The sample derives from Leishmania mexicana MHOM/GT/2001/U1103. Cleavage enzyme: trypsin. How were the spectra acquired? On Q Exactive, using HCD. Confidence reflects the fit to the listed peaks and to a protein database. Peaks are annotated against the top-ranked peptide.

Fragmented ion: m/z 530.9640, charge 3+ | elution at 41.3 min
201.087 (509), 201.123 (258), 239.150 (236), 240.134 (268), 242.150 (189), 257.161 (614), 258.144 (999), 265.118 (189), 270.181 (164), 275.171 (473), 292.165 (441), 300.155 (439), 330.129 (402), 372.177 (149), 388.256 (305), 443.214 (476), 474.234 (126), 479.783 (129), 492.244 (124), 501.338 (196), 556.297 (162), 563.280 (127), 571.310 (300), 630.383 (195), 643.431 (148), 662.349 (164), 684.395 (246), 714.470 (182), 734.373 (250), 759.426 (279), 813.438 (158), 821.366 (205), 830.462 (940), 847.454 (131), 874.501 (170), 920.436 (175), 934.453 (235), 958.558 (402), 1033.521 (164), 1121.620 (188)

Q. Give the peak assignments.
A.
  275.171 y2
  388.256 y3
  501.338 y4
  630.383 y5
  759.426 y6
  830.462 y7
  958.558 y8
  479.783 y8²⁺
  1121.620 y9
  270.181 b3
  257.161 y2-H2O
  258.144 y2-NH3
  813.438 y7-NH3
  300.155 internal VAE
  330.129 internal AEE
  372.177 internal EEL
  443.214 internal AEEL
  492.244 internal AEYK

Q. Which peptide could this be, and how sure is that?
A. AVVAEYKAEELIQK (confident)

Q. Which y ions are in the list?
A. y2, y3, y4, y5, y6, y7, y8 and y9.

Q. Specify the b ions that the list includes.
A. b3.

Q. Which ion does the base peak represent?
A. You are looking at y2-NH3 at m/z 258.144, which corresponds to the last 2 residues (QK), charge 1+ after loss of ammonia.